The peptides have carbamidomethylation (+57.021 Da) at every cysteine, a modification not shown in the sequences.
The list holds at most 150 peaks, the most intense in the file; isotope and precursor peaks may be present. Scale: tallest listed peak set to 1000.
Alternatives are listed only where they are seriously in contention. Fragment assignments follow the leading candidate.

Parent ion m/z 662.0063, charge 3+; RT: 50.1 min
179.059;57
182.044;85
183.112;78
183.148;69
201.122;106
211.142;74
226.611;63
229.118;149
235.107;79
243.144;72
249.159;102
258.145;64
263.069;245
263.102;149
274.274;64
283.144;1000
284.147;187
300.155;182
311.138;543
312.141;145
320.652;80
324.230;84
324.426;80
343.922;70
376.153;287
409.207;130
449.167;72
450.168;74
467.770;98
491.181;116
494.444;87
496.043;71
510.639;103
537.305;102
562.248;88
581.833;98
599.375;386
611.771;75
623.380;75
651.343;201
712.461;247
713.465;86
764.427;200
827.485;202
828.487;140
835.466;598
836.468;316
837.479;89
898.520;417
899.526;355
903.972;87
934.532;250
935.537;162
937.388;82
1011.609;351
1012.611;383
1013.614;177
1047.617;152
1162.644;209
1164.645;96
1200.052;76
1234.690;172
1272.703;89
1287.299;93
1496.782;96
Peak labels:
y3 409.207
y4 537.305
y5 651.343
y6 764.427
y7 835.466
y8 934.532
y8^2 467.770
y9 1047.617
y10 1162.644
b2 229.118
b3 376.153
b8 937.388
a2 201.122
internal ADL 300.155
internal DFAD 449.167
internal DM[Oxidation]LD 491.181
y7+i 836.468
y8+i 935.537
Best candidate: IDM[Oxidation]LDFADLVALNKFDK - very high, 99%
Mods: oxidation on M3; Matched intensity: 31%; Bond coverage: 10 of 16; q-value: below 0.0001; Source protein: Fused isobutyryl-CoA mutase (icmF, A5FHG1); Species: Flavobacterium johnsoniae; Residues the ladder does not order: I1-D2, L4-A7, F15-K17
Probable second peptide in the scan: FYIADLPILEK, 2+, precursor 661.37. Ions: b2 311.138, y5 599.375, y6 712.461, y7 827.485, y8 898.520, y9 1011.609

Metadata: The sample was taken from Flavobacterium johnsoniae UW101. Experimental condition: strain: UW101; extract: SDS-PAGE gel bands, trypsin digest. Proteins were subjected to digestion with trypsin. Spectrometer: Orbitrap Fusion Lumos.